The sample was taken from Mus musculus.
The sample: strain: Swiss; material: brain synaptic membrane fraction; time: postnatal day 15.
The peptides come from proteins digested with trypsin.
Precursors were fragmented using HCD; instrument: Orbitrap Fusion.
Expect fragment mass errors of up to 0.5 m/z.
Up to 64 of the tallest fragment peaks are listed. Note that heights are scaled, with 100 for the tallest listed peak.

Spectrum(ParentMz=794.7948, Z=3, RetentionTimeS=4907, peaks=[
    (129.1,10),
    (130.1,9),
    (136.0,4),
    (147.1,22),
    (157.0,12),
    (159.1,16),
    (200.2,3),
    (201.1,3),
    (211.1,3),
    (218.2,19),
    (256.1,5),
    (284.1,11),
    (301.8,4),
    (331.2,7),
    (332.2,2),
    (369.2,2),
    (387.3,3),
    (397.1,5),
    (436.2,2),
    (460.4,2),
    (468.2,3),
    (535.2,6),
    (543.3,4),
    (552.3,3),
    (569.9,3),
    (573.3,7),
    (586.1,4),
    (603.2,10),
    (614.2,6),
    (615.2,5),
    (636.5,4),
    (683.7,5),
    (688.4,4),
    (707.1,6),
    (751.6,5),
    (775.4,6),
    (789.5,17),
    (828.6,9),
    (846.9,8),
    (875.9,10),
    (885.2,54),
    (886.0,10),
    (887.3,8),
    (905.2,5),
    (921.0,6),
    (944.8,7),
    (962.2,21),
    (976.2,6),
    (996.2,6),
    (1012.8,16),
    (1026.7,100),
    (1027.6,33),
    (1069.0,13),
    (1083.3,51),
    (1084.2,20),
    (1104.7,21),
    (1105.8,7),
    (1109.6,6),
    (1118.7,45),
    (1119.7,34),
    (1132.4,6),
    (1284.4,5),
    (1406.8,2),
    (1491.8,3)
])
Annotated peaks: 129.1 y1-H2O+, 147.1 y1+, 200.2 y2-H2O+, 201.1 y2-NH3+, 218.2 y2+, 284.1 b3-H2O+, 331.2 y3+, 460.4 y4+, 552.3 b10++, 614.2 y6+, 775.4 b7+, 828.6 b15++, 875.9 b16-H2O++, 885.2 b16++, 962.2 b18++, 1026.7 b19++, 1083.3 b20++, 1118.7 b21++
Candidates, best first: {"STITSREVQTAVRLLLPGELAK": 0.90}
Formula: C104H184N30O33
Precursor mass error: -0.7 ppm
Intensity explained: 51%
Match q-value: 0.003
Order taken from the database: S1-E7, V8-T10, A11-L15, P17-G18